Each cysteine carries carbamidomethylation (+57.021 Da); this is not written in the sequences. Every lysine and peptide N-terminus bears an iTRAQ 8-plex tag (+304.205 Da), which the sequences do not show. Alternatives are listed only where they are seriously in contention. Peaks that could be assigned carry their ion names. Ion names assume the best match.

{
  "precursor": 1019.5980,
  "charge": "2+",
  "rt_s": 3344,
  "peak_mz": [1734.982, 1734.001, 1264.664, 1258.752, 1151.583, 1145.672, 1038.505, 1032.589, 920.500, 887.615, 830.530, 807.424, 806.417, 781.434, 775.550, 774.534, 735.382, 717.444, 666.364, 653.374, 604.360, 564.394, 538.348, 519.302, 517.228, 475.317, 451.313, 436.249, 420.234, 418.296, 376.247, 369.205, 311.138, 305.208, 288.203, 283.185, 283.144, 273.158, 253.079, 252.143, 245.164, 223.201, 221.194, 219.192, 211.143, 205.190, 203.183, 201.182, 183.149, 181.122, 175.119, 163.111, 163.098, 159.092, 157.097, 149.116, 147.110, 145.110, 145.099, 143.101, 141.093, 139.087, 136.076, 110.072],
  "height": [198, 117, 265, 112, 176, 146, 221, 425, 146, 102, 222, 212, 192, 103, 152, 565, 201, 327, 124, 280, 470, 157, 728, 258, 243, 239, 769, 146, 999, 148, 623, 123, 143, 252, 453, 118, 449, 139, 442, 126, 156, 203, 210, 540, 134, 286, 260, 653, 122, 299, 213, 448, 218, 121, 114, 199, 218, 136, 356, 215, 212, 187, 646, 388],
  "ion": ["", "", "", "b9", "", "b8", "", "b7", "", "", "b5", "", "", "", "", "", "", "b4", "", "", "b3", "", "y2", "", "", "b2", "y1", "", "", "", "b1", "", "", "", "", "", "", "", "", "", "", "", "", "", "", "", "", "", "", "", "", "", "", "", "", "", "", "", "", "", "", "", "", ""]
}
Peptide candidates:
1. AVEILSDIIQNSK: 0.99
Modified residues: only the fixed ones
Calculated monoisotopic mass: 2037.1931 Da
Error: -5.7 ppm
Explained intensity: 23%
Cleavages seen: 10 of 12
Taxon: Penaeus vannamei
Measured neutral mass: 2037.181 Da

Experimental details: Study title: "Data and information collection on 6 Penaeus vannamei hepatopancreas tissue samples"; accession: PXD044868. The biological source of the sample is Penaeus vannamei. Conditions of this sample: material: hepatopancreas; treatment: white spot syndrome virus infection; time: 12 h post infection. Proteolysis was carried out with trypsin. These spectra were measured on Q Exactive HF.